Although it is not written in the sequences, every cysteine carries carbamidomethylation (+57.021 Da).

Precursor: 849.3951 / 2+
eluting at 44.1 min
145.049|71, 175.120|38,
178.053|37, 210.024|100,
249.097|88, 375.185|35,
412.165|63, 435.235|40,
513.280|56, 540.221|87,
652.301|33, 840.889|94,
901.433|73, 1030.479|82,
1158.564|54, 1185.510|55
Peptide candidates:
#1 [-17.0265]-QHYQKETESAPGSPR | very high, 99%
PTMs: cyclisation to pyroglutamate on the N-terminus
Formula: C72H108N22O26
Calculated monoisotopic mass: 1696.7805 Da
Intensity explained: 69%
Cleavages seen: 7 of 14
Residues the ladder does not order: Q1-H2, T7-A10, P11-P14
Annotated peaks: y1 (175.120); b2 (249.097); b3 (412.165); y5 (513.280); b4 (540.221); prec-NH3++ (840.889); y9 (901.433); y10 (1030.479); y11 (1158.564); b10 (1185.510)

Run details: Species in the dataset: Homo sapiens and Mus musculus. Proteins were proteolysed with trypsin. The experiment used Q Exactive as its mass spectrometer.